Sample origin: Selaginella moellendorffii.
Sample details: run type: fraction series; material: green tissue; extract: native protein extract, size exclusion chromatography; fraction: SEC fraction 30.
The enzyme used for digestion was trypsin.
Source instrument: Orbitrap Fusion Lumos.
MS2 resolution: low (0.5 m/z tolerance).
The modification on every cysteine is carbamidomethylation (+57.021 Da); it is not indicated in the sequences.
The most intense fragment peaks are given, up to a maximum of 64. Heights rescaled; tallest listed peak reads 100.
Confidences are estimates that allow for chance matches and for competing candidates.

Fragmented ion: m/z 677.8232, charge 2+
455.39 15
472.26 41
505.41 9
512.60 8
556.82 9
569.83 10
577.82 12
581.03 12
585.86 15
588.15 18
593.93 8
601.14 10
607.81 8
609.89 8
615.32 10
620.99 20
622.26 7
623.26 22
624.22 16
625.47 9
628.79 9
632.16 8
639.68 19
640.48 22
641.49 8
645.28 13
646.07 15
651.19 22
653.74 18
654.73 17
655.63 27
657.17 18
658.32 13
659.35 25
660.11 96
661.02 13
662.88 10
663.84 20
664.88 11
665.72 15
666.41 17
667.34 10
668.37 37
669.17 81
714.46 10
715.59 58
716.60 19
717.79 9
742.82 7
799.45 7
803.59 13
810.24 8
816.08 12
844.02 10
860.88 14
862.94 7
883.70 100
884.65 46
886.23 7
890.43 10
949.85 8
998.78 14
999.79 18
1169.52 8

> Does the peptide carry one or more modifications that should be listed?
No modification to report.

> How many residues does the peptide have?
The peptide is 13 residues long.

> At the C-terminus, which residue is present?
R = arginine.

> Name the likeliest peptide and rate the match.
NAGNDPAPETNVR
Reliability: 98%

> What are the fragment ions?
y8 883.70, precursor-H2O^2 669.17, y6 715.59, y8 13C 884.65, b5 472.26, b7 640.48, y12^2 620.99, y6 13C 716.60, b5-NH3 455.39, y9 998.78, b7 13C 641.49, b7-H2O 622.26

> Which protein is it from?
L-gulonolactone oxidase (SELMODRAFT_123507, D8SRU9), residues 276 to 288; number of other genes with the same peptide: 1.

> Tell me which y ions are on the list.
y6, y8, y9 and y12.